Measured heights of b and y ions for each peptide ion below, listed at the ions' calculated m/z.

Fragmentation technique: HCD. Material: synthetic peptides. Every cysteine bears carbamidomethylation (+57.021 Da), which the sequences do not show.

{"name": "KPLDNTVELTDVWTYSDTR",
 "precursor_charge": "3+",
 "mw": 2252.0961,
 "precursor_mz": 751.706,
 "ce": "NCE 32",
 "masses": [175.1190, 226.1550, 276.1666, 339.2391, 384.7162, 391.1936, 449.2375, 454.2660, 464.7116, 478.2256, 505.7795, 556.3033, 568.3090, 613.8168, 641.2889, 663.3510, 669.3566, 742.3366, 743.3464, 756.3907, 768.4250, 897.4677, 928.4159, 1010.5517, 1027.4844, 1111.5994, 1142.5112, 1226.6263, 1243.5590, 1325.6947],
 "heights": [11, 3, 86, 5, 2, 8, 10, 5, 4, 20, 4, 5, 3, 7, 56, 2, 14, 92, 30, 6, 26, 55, 100, 21, 18, 7, 22, 37, 10, 19],
 "label": ["y1", "b2", "y2", "b3", "b7++", "y3", "b8++", "b4", "y7++", "y4", "b9++", "b10++", "b5", "b11++", "y5", "b12++", "b6", "y6", "y12++", "b13++", "b7", "b8", "y7", "b9", "y8", "b10", "y9", "b11", "y10", "b12"]}

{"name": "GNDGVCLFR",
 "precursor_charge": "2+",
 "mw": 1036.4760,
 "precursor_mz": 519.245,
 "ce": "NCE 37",
 "masses": [172.0717, 175.1190, 287.0986, 298.1547, 322.1874, 344.1201, 347.6889, 435.2714, 443.1885, 595.3021, 694.3705, 751.3920, 866.4189],
 "heights": [20, 24, 6, 3, 19, 2, 1, 19, 1, 100, 15, 42, 27],
 "label": ["b2", "y1", "b3", "y4++", "y2", "b4", "y5++", "y3", "b5", "y4", "y5", "y6", "y7"]}

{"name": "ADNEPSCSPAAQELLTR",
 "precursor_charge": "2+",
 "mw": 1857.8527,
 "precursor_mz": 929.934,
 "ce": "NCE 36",
 "masses": [175.1190, 187.0713, 276.1666, 301.1143, 389.2507, 430.1569, 499.7851, 502.3347, 527.2096, 543.3011, 614.2416, 631.3774, 715.3588, 759.4359, 774.2723, 830.4730, 861.3043, 901.5101, 998.5629, 1085.5950, 1245.6256, 1332.6576, 1429.7104, 1558.7529],
 "heights": [10, 9, 10, 17, 12, 8, 8, 16, 1, 1, 1, 11, 8, 13, 1, 16, 1, 11, 100, 43, 17, 19, 50, 1],
 "label": ["y1", "b2", "y2", "b3", "y3", "b4", "y9++", "y4", "b5", "y10++", "b6", "y5", "y13++", "y6", "b7", "y7", "b8", "y8", "y9", "y10", "y11", "y12", "y13", "y14"]}

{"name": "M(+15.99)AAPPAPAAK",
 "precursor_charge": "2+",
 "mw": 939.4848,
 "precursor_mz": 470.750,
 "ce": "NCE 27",
 "masses": [147.1128, 218.1499, 219.0798, 277.6685, 289.1870, 290.1169, 326.1949, 361.7134, 386.2398, 387.1697, 457.2769, 554.3297, 555.2595, 651.3824, 722.4196, 793.4567],
 "heights": [1, 1, 57, 1, 1, 38, 12, 1, 8, 1, 1, 9, 1, 100, 16, 3],
 "label": ["y1", "y2", "b2", "y6++", "y3", "b3", "y7++", "y8++", "y4", "b4", "y5", "y6", "b6", "y7", "y8", "y9"]}